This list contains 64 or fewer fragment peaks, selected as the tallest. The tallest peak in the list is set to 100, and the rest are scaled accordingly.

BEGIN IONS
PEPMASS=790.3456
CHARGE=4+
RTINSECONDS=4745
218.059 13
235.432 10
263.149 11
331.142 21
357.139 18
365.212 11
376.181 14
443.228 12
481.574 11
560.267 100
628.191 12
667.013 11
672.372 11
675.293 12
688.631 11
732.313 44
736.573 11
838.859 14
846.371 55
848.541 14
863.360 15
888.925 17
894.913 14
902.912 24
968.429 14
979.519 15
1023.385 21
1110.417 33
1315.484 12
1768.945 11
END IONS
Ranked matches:
  C(+57.02)GLANPHTTHC(+57.02)LGSGQIMISC(+57.02)MGDPSGN(+0.98)GK	fairly high, 85%
Chemical formula: C126H204N40O45S5; Theoretical neutral mass: 3157.3508 Da; Intensity explained: 65%; Protein's organism: Sparus aurata; Neutral mass: 3157.353 Da; Residues the ladder does not order: C1-G2, A4-Q16, P25-S26, G27-K30
Marked peaks:
218.059,b2
331.142,b3
357.139,int. GDPS
376.181,y4
560.267,y6
675.293,y7
732.313,y8
846.371,b16^2
863.360,y9
902.912,b17^2
968.429,b18^2
1023.385,y10
1110.417,y11

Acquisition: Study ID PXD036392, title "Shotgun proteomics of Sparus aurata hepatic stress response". The specimen is from Sparus aurata. The sample: material: liver; trial: net handling; time: 45 days. Proteins were digested with trypsin. Mass spectrometer used: Q Exactive.